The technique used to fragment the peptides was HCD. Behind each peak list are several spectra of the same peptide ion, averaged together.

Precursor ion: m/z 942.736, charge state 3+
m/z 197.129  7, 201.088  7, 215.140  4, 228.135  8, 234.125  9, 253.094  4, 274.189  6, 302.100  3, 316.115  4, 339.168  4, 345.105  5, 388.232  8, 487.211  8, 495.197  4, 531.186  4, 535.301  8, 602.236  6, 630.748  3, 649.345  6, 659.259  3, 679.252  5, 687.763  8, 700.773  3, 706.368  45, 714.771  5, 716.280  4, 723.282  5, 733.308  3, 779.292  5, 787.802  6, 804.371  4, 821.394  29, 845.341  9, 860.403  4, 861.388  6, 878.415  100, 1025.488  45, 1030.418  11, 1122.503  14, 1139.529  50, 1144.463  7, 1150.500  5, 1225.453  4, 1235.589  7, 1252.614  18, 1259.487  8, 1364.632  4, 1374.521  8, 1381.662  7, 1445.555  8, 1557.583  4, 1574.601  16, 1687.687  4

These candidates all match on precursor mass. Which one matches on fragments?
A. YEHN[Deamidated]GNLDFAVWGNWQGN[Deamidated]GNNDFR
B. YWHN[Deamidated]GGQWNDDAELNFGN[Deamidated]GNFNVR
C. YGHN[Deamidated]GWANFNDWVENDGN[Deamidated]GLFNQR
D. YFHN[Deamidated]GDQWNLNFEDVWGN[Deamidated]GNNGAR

B fits best. The number of matched b and y ions is 2 for A, 25 for B, 1 for C and 0 for D.

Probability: 99%
Fragment ions:
274.189: y2
388.232: y3
535.301: y4
649.345: y5
706.368: y6
821.394: y7
878.415: y8
1025.488: y9
1139.529: y10
1252.614: y11
1381.662: y12
487.211: b3
602.236: b4
659.259: b5
716.280: b6
1030.418: b8
1144.463: b9
1259.487: b10
1374.521: b11
687.763: b11++
1445.555: b12
723.282: b12++
1574.601: b13
787.802: b13++
1687.687: b14
804.371: y7-NH3
861.388: y8-NH3
1122.503: y10-NH3
1235.589: y11-NH3
1364.632: y12-NH3
679.252: b11-NH3++
714.771: b12-NH3++
1557.583: b13-NH3
779.292: b13-NH3++
201.088: internal AE
228.135: internal LN
253.094: internal HN[Deamidated]
302.100: internal DDA
316.115: internal DAE
345.105: internal NDD
531.186: internal WNDD